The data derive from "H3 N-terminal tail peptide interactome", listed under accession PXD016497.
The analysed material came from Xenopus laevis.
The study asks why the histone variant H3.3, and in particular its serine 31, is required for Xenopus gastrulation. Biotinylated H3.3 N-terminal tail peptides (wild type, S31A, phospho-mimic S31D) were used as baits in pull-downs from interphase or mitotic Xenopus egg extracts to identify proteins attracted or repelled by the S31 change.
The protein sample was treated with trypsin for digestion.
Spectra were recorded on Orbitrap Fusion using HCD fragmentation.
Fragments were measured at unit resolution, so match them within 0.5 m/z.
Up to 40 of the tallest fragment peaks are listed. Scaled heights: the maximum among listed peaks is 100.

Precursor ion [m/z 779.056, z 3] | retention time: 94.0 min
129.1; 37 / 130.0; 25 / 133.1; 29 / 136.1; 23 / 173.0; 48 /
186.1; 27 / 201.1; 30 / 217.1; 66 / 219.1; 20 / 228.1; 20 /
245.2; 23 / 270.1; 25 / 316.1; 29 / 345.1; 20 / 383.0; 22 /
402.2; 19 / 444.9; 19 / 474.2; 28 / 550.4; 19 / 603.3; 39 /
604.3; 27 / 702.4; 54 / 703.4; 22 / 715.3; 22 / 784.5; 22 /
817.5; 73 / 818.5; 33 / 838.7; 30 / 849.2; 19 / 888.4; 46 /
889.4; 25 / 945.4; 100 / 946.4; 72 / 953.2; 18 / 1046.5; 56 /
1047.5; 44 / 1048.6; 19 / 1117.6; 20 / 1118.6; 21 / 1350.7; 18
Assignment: ISSINSISALCEATGADVEEVAR (confident, 99%)
Modifications: none
Intensity explained: 61%
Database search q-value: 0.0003
Measured neutral mass: 2334.146 Da
Peak annotations: 945.4 = y9, 817.5 = y7 or b17²⁺, 946.4 = y9 isotope, 1046.5 = y10, 702.4 = y6, 173.0 = a2, 888.4 = y8, 1047.5 = y10 isotope, 603.3 = y5, 201.1 = b2, 474.2 = y4, 889.4 = y8 isotope, 270.1 = b3-H2O, 715.3 = b7 or b15-H2O²⁺, 703.4 = y6 isotope, 784.5 = b8-H2O, 345.1 = y3, 228.1 = y2-H2O, 1117.6 = y11, 444.9 = y8²⁺, 550.4 = y11-H2O²⁺